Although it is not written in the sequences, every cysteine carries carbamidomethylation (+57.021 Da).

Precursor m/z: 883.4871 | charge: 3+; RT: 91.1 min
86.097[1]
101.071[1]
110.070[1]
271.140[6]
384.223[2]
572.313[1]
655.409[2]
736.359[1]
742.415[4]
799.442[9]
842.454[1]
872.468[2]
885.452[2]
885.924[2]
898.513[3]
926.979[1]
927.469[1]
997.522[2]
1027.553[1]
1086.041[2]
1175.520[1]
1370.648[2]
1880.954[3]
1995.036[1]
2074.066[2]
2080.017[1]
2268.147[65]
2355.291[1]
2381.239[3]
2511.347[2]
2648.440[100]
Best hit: HGVSESDITIIRAPGAFEIPLVAQK, probability 30%; or HGVSESDITLIRAPGAFEIPLVAQK, probability 30%; or another sequence or form, probability 40%
Measured neutral mass: 2647.439 Da
Fragment matches (top candidate): 655.409 (y6) | 2355.291 (y22) | 2511.347 (y24) | 1880.954 (b18) | 997.522 (b19 2+) | 2074.066 (b20-NH3) | 2648.440 (parent) | 86.097 (L/I immonium) | 101.071 (Q immonium) | 110.070 (H immonium)

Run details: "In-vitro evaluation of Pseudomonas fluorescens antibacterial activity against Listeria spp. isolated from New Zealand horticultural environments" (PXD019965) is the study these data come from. Biological source: Pseudomonas fluorescens. The protease here was trypsin. The instrument in this experiment was TripleTOF 6600.